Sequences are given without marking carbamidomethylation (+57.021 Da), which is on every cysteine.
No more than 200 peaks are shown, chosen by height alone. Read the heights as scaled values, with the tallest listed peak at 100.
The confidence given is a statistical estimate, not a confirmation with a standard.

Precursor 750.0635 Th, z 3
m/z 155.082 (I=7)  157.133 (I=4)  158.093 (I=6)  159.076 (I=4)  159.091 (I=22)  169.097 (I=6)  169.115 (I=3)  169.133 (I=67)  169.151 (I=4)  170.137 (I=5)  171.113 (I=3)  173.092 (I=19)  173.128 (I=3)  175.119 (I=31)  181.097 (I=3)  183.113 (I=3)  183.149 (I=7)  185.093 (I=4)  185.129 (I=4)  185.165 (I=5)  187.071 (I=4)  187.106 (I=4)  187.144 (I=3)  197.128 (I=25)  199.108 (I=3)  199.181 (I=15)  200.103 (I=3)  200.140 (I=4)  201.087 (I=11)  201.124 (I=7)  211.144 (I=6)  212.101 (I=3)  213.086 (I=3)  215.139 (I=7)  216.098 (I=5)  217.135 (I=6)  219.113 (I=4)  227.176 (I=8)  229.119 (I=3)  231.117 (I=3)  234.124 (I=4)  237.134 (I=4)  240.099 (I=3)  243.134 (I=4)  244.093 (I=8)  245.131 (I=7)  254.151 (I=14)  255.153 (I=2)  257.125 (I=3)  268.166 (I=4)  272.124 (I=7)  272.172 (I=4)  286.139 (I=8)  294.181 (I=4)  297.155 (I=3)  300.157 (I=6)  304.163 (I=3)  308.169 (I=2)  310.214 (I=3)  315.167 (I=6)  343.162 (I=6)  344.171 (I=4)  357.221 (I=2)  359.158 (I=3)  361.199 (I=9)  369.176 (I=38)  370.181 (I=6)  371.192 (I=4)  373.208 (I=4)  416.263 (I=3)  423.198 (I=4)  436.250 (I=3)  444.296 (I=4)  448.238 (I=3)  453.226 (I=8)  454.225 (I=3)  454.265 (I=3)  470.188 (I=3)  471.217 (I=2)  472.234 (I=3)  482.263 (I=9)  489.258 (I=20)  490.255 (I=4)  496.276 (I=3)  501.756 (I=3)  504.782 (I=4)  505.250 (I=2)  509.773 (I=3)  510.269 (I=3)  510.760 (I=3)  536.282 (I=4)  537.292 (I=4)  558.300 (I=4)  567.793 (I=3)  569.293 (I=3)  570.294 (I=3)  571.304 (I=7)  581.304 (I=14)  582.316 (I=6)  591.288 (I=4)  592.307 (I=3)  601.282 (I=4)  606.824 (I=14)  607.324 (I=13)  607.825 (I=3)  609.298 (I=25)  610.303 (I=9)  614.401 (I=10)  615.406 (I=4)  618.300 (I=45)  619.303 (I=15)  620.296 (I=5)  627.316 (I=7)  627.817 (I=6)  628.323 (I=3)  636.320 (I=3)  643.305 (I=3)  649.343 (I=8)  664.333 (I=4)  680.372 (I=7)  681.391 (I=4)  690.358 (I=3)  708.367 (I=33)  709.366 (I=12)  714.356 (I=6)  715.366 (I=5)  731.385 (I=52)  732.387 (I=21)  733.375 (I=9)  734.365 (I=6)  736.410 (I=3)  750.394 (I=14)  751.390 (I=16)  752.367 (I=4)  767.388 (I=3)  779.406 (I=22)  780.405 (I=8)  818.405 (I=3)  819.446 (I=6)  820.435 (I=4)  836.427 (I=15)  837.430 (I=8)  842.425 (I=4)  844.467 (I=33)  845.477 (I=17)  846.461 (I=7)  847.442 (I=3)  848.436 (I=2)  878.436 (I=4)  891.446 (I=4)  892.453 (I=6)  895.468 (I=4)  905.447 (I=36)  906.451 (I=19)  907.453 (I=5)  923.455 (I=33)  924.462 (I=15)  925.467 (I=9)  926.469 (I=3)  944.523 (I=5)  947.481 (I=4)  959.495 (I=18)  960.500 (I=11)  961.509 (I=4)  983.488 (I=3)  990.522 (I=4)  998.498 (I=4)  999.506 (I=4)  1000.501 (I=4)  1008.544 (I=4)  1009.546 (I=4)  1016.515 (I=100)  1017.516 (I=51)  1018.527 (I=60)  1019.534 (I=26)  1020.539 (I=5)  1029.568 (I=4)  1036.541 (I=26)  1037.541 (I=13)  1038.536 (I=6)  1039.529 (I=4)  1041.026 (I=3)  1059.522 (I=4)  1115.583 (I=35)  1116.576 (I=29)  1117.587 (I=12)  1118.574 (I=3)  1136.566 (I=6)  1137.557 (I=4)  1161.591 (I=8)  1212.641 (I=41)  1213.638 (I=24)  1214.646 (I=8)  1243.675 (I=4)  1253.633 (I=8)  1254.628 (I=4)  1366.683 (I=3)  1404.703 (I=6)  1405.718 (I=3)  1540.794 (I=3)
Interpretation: TALDAHVAGSLPVGDLIEQWR
Estimated confidence: very strong
Formula: C100H158N28O31
Monoisotopic mass: 2247.1648 Da
Precursor mass error: +1.7 ppm
Explained intensity: 75%
Bonds covered: 17 of 20
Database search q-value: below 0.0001
Protein match: Uncharacterized protein (Rmet_1208, Q1LP32)
Organism: Cupriavidus metallidurans
Measured neutral mass: 2247.169 Da
Annotated peaks:
155.082,b2-H2O
157.133,internal AL-CO
158.093,y1-NH3
159.076,internal DA-CO
159.091,W immonium
169.133,internal PV-CO
170.137,internal PV-CO isotope
171.113,internal VA
173.092,b2
173.128,internal SL-CO
175.119,y1
183.113,internal SL-H2O
183.149,internal LP-CO
185.129,internal AL
187.071,internal DA
197.128,internal PV
199.181,internal LI-CO
201.124,internal SL
211.144,internal LP
215.139,internal IE-CO
216.098,internal AGS
227.176,internal LI
229.119,internal LD
237.134,internal HV
243.134,internal IE
245.131,y3²⁺
254.151,internal PVG
255.153,internal PVG isotope
268.166,b3-H2O
272.124,internal VGD
286.139,internal GDL
300.157,internal ALD
308.169,internal AHV
310.214,internal LPV
315.167,internal VAGS
344.171,y2-NH3
361.199,y2
369.176,internal PVGD
370.181,internal PVGD isotope
371.192,internal IEQ
423.198,internal DAHV
453.226,b10-H2O²⁺
472.234,b5
482.263,internal PVGDL
489.258,y3
509.773,b11-H2O²⁺
558.300,y9²⁺
581.304,a6
591.288,b6-H2O
606.824,y10²⁺
607.324,y10²⁺ isotope
607.825,y10²⁺ 2nd isotope
609.298,b6
610.303,b6 isotope
618.300,y4
619.303,y4 isotope
680.372,a7
690.358,b7-H2O
708.367,b7
709.366,b7 isotope
714.356,y5-NH3
731.385,y5
732.387,y5 isotope
779.406,b8
780.405,b8 isotope
820.435,y15²⁺
836.427,b9
837.430,b9 isotope
844.467,y6
845.477,y6 isotope
895.468,a10
905.447,b10-H2O
906.451,b10-H2O isotope
907.453,b10-H2O 2nd isotope
923.455,b10
924.462,b10 isotope
925.467,b10 2nd isotope
926.469,b10 3rd isotope
959.495,y7
960.500,y7 isotope
961.509,y7 2nd isotope
998.498,y8-H2O
999.506,y8-H2O isotope
1000.501,y8-H2O 2nd isotope
1008.544,a11
1009.546,a11 isotope
1016.515,y8
1017.516,y8 isotope
1018.527,b11-H2O
1019.534,b11-H2O isotope
1020.539,b11-H2O 2nd isotope
1036.541,b11
1037.541,b11 isotope
1038.536,b11 2nd isotope
1115.583,y9
1212.641,y10
1213.638,y10 isotope
1214.646,y10 2nd isotope
1404.703,b15
1405.718,b15 isotope

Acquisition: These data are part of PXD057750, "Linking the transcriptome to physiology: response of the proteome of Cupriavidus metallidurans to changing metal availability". Sample organism: Cupriavidus metallidurans CH34. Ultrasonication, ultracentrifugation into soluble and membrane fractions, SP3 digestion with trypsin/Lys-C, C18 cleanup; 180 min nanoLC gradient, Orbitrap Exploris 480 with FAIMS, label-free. Experimental condition: medium: Tris-buffered mineral salt medium with sodium gluconate. Protease: trypsin. Instrument = Orbitrap Exploris 480; fragmentation = HCD.